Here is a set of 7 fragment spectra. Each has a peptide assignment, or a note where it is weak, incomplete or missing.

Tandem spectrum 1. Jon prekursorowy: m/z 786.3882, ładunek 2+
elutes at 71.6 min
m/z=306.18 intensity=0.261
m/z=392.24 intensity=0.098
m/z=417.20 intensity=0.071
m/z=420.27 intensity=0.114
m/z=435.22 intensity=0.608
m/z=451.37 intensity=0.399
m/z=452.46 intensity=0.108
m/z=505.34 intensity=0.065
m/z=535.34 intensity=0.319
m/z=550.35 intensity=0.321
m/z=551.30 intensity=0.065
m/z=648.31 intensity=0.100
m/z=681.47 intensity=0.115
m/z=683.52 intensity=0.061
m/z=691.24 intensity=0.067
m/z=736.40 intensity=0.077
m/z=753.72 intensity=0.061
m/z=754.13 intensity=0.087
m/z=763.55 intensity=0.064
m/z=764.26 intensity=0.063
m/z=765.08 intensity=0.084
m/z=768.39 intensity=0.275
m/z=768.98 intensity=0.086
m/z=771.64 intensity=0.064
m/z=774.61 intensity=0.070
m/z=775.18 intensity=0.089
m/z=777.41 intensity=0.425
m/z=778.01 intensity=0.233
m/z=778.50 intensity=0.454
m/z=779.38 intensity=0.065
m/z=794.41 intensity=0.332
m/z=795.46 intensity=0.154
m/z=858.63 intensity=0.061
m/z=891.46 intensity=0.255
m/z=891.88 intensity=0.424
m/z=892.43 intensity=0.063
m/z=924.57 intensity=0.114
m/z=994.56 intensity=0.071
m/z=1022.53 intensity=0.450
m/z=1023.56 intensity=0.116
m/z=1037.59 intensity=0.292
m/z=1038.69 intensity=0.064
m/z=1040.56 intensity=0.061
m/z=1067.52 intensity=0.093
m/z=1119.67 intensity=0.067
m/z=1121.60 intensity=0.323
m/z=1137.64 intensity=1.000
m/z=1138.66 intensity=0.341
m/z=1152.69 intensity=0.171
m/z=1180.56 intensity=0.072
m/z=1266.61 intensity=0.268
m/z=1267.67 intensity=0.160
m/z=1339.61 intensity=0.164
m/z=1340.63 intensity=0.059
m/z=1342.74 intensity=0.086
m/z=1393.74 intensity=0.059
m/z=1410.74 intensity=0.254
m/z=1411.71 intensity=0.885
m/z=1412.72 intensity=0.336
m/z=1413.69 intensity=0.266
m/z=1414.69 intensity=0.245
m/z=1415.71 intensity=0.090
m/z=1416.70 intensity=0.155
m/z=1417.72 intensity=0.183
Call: [TMTpro]-SLGTDLMN[Deamidated]EMR (very high, 99%)
Marked peaks: 306.18 is y2 | 392.24 is b1 | 417.20 is y3-H2O | 435.22 is y3 | 505.34 is b2 | 550.35 is y4 | 551.30 is y4 13C | 681.47 is y5 | 777.41 is prec-H2O^2 | 778.50 is b5 | 779.38 is b5 13C | 794.41 is y6 | 795.46 is y6 13C | 891.46 is b6 | 994.56 is a7 | 1022.53 is b7 | 1023.56 is b7 13C | 1067.52 is y9 | 1119.67 is b8-H2O | 1137.64 is b8 | 1138.66 is b8 13C | 1180.56 is y10 | 1266.61 is b9 | 1267.67 is b9 13C

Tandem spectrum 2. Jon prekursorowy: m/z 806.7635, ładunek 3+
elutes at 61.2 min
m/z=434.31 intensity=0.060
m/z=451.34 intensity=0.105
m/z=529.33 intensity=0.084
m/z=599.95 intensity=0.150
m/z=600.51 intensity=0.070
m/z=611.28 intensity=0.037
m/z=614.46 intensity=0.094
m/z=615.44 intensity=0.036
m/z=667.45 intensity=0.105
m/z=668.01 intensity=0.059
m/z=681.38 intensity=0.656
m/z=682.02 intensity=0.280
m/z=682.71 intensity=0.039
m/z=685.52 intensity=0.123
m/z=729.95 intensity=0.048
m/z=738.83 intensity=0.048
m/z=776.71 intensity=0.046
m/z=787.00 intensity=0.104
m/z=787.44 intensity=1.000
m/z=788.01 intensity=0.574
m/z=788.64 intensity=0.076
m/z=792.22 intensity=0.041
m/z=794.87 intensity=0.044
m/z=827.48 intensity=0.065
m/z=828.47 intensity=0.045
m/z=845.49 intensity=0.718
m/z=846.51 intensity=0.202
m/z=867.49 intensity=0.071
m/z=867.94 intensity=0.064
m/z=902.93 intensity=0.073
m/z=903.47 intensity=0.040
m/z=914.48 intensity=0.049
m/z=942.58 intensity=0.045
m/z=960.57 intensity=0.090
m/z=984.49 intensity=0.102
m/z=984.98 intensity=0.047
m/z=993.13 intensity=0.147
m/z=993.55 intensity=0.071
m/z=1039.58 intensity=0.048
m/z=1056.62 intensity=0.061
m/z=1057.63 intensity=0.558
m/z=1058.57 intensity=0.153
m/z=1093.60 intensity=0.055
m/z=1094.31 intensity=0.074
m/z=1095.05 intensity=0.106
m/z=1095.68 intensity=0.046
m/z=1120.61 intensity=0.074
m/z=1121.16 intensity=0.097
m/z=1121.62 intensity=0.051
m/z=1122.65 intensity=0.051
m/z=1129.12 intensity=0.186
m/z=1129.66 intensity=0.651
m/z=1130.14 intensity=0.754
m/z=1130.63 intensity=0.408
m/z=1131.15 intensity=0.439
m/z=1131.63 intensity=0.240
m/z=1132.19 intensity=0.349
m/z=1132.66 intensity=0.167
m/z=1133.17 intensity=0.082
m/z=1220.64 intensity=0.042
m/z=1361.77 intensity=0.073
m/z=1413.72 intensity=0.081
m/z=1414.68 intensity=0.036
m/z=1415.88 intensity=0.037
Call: [TMTpro]-ETGSSK[TMTpro]YPN[Deamidated]C[Carbamidomethyl]AYK[TMTpro] (very high, 99%)
Marked peaks: 451.34 is y1 | 529.33 is y6^2 | 599.95 is b6^2 | 614.46 is y2 | 615.44 is y2 13C | 667.45 is y3-H2O | 681.38 is b7^2 | 685.52 is y3 | 729.95 is b8^2 | 787.44 is b9^2 | 845.49 is y4 | 846.51 is y4 13C | 867.49 is b10^2 | 902.93 is b11^2 | 960.57 is y5 | 984.49 is b12^2 | 993.13 is y12^2 | 1057.63 is y6 | 1058.57 is y6 13C | 1220.64 is y7 | 1361.77 is b7

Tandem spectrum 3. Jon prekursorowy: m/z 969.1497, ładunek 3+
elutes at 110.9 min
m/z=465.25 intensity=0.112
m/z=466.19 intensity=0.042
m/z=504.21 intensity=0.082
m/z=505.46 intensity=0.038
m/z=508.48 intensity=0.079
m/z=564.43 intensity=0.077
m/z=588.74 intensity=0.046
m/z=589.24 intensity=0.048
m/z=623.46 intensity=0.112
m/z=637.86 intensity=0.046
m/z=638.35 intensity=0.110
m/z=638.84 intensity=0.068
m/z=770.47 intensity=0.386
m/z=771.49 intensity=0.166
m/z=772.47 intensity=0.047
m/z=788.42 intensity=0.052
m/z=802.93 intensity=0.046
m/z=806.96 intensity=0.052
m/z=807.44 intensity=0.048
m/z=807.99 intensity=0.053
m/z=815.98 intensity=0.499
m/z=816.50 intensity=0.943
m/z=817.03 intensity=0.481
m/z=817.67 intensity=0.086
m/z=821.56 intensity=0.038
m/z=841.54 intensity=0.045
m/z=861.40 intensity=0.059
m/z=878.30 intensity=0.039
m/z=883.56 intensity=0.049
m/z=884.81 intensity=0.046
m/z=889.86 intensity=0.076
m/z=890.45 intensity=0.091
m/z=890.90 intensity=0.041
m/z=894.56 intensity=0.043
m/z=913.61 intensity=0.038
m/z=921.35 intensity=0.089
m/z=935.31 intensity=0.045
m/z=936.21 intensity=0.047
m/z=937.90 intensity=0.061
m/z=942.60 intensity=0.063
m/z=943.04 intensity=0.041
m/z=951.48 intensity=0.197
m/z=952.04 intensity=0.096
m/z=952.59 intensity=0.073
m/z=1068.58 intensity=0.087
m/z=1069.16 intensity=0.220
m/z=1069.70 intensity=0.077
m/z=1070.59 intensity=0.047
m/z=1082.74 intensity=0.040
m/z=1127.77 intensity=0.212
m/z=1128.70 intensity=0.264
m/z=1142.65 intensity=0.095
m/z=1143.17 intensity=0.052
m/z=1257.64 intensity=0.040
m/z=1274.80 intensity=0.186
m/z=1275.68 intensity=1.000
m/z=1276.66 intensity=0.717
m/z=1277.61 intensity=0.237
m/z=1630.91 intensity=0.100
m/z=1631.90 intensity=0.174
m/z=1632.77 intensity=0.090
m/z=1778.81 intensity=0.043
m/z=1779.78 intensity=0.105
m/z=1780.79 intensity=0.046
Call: [TMTpro]-C[Carbamidomethyl]PPETDDGVPC[Carbamidomethyl]VFPFIFN[Deamidated]GK[TMTpro] (very high, 98%)
Marked peaks: 465.25 is b1 | 466.19 is b1 13C | 508.48 is y2 | 564.43 is y7^2 | 623.46 is y3 | 638.35 is b9^2 or y8^2 | 770.47 is y4 | 771.49 is y4 13C | 788.42 is b4 | 815.98 is y11^2 | 883.56 is y5 | 942.60 is y14-H2O^2 | 951.48 is y14^2 | 1068.58 is b16^2 | 1127.77 is y7 | 1257.64 is b9-H2O | 1274.80 is y8 | 1275.68 is b9 | 1276.66 is b9 13C | 1630.91 is y11 | 1631.90 is b12 | 1632.77 is b12 13C | 1778.81 is b13

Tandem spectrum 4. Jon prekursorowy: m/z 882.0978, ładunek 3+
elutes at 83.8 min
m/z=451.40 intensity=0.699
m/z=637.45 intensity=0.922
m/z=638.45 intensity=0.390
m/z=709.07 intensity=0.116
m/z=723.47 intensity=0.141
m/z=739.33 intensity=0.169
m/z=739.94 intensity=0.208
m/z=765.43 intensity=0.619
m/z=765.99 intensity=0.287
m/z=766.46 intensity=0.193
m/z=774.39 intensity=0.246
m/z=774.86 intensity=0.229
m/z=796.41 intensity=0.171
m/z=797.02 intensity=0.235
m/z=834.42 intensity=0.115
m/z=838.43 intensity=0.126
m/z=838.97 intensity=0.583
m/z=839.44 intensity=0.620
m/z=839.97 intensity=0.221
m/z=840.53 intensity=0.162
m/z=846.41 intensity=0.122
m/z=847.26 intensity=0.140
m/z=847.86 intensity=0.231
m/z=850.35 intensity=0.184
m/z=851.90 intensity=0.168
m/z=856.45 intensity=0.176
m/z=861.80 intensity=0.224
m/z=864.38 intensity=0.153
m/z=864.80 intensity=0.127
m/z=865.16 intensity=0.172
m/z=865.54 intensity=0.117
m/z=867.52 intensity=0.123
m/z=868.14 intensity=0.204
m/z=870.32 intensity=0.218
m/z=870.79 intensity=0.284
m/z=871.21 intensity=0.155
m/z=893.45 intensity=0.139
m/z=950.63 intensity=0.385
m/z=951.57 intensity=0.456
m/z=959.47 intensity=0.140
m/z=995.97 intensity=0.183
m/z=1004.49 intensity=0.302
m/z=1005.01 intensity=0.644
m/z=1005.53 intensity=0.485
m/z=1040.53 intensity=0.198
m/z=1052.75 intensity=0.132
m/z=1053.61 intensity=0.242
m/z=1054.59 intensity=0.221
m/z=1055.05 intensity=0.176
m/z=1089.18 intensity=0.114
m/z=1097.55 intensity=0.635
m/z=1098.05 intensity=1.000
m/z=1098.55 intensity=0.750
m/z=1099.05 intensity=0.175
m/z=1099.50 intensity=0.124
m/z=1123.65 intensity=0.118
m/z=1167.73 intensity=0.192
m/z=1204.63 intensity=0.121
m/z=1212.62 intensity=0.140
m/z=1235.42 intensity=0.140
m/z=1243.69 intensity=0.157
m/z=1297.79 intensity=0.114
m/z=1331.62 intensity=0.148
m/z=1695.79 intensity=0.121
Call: [TMTpro]-SEN[Deamidated]QEFYQDTFGQQWK[TMTpro] (moderate, 80%) / [TMTpro]-SENQ[Deamidated]EFYQDTFGQQWK[TMTpro] (very low, 10%)
Marked peaks (top candidate): 451.40 is y1 | 637.45 is y2 | 638.45 is y2 13C | 765.43 is y3 | 774.39 is b10^2 | 838.97 is b11-H2O^2 | 847.86 is b11^2 | 867.52 is b12-H2O^2 or y11-H2O^2 | 893.45 is b5 or y4 | 950.63 is y5 | 1004.49 is b14^2 | 1040.53 is b6 | 1097.55 is y6 or b15^2 | 1331.62 is b8

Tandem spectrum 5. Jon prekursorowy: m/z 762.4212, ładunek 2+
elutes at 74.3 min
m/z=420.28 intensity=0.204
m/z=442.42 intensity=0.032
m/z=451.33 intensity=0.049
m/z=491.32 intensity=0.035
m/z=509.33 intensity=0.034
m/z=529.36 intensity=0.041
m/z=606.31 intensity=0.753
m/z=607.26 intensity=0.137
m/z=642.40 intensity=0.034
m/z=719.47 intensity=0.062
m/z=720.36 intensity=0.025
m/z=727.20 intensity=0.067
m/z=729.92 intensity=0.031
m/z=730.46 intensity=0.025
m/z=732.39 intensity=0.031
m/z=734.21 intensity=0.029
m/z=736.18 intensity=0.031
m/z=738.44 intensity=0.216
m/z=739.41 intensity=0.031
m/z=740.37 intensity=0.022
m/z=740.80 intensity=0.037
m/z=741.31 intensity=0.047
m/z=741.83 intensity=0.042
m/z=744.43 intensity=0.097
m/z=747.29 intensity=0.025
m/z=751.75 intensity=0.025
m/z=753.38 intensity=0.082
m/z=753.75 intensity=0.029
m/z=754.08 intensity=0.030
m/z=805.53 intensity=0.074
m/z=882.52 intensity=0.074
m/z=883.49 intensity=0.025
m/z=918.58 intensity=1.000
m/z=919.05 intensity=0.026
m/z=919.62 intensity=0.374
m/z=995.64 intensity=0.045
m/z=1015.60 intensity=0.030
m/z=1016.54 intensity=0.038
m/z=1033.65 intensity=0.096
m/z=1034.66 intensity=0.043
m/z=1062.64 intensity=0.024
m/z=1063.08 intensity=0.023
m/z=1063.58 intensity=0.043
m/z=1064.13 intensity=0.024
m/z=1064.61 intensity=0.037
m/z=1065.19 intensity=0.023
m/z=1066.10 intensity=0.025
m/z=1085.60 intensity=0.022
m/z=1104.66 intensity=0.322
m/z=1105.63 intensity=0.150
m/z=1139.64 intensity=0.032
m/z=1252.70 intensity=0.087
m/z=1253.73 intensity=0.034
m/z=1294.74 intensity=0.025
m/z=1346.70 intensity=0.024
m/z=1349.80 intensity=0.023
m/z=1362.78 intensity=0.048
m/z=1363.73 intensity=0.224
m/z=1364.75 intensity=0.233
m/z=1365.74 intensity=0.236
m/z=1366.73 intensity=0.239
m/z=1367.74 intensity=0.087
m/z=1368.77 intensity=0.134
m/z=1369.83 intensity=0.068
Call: [TMTpro]-DAN[Deamidated]LYISGLPR (very high, 99%)
Marked peaks: 420.28 is b1 | 442.42 is y4 | 491.32 is b2 | 529.36 is y5 | 606.31 is b3 | 607.26 is b3 13C | 642.40 is y6 | 719.47 is b4 | 720.36 is b4 13C | 753.38 is prec-H2O^2 | 805.53 is y7 | 882.52 is b5 | 883.49 is b5 13C | 918.58 is y8 | 995.64 is b6 | 1015.60 is y9-H2O | 1016.54 is y9-NH3 | 1033.65 is y9 | 1034.66 is y9 13C | 1104.66 is y10 | 1105.63 is y10 13C | 1139.64 is b8 | 1252.70 is b9 | 1253.73 is b9 13C | 1349.80 is b10

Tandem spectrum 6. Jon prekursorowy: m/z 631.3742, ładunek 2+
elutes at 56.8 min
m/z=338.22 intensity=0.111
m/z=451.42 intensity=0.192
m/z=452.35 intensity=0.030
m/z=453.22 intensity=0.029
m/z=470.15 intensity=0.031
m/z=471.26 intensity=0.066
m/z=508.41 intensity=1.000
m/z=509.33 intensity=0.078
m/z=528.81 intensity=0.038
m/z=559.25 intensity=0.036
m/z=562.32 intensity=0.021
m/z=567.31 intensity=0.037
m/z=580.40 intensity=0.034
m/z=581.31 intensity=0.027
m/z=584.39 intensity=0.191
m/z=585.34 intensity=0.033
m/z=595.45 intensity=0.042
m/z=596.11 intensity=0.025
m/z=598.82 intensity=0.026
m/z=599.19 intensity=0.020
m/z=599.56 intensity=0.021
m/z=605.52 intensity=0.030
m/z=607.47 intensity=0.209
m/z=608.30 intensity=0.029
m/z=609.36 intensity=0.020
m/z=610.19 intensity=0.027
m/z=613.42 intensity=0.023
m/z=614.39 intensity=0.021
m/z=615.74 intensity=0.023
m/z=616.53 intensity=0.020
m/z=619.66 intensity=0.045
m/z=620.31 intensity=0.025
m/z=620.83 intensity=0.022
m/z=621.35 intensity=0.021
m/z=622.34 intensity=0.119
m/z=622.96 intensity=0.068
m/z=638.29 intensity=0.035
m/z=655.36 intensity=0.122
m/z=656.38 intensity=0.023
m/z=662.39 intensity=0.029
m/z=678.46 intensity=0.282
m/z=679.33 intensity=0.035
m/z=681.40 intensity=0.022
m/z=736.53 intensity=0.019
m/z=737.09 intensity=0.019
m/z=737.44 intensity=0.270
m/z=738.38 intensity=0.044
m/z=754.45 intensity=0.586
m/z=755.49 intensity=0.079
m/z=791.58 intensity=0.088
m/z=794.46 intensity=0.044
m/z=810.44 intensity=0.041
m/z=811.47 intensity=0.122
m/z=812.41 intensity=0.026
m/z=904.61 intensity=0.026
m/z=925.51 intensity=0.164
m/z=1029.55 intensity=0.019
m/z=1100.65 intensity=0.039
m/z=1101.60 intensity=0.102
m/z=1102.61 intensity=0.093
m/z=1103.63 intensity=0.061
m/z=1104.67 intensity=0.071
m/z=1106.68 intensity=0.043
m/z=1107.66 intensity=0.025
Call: NNELIAVGK[TMTpro] (very high, 99%)
Marked peaks: 451.42 is y1 | 452.35 is y1 13C | 471.26 is b4 | 508.41 is y2 | 509.33 is y2 13C | 567.31 is b5-NH3 | 584.39 is b5 | 585.34 is b5 13C | 607.47 is y3 | 608.30 is y3 13C | 622.34 is prec-H2O^2 | 638.29 is b6-NH3 | 655.36 is b6 | 656.38 is b6 13C | 678.46 is y4 | 679.33 is y4 13C | 736.53 is b7-H2O | 737.44 is b7-NH3 | 738.38 is b7-NH3 13C | 754.45 is b7 | 755.49 is b7 13C | 791.58 is y5 | 794.46 is b8-NH3 | 811.47 is b8 | 812.41 is b8 13C | 904.61 is y6

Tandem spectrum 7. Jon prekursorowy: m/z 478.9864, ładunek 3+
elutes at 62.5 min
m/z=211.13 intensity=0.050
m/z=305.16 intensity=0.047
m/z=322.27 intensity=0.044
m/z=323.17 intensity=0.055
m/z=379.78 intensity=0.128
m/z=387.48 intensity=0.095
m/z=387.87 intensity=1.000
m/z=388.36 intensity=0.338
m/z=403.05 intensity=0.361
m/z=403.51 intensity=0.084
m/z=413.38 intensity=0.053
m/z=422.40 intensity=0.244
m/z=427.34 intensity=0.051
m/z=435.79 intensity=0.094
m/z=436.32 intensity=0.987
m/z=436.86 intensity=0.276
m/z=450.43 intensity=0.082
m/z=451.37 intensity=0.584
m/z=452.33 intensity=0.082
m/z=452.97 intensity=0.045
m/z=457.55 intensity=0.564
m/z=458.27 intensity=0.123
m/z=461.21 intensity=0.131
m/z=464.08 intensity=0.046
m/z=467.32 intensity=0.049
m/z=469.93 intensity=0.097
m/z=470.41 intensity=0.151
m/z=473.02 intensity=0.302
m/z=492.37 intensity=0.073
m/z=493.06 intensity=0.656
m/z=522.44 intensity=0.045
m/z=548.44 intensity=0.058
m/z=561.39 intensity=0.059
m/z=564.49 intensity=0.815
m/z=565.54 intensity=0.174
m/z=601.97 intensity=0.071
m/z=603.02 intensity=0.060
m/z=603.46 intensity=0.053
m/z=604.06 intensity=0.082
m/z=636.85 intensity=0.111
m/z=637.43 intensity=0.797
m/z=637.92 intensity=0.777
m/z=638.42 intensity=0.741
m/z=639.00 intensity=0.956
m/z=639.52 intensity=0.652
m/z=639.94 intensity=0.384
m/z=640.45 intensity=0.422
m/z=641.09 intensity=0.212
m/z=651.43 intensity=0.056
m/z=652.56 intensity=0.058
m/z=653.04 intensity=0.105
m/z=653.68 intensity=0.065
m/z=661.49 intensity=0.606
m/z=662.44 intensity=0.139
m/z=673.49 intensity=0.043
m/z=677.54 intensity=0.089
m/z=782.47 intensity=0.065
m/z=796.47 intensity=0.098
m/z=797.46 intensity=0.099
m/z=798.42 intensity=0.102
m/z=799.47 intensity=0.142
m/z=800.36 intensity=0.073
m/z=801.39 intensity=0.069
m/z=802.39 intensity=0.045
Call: K[TMTpro]MPLPLK[TMTpro] (very low, 20%) / [TMTpro]-ATALPLLK[TMTpro] (very low, 10%)
Marked peaks (top candidate): 387.87 is y4^2 or b4^2 | 436.32 is b5^2 or y5^2 | 451.37 is y1 | 452.33 is y1 13C | 473.02 is prec-H2O^3 | 493.06 is b6^2 | 564.49 is y2 | 565.54 is y2 13C | 661.49 is y3 or b3

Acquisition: This one is from Homo sapiens. The sample: material: cultured cells; extract: OOPS interface (RNA-bound proteins); mixed conditions: mesothelioma patient-derived cell lines 7T, 8T, 13T and healthy primary control cells. Proteins were proteolysed with trypsin. Note that the data were acquired on Orbitrap Fusion Lumos with CID fragmentation. The fragment scans are low resolution (about ±0.5 m/z).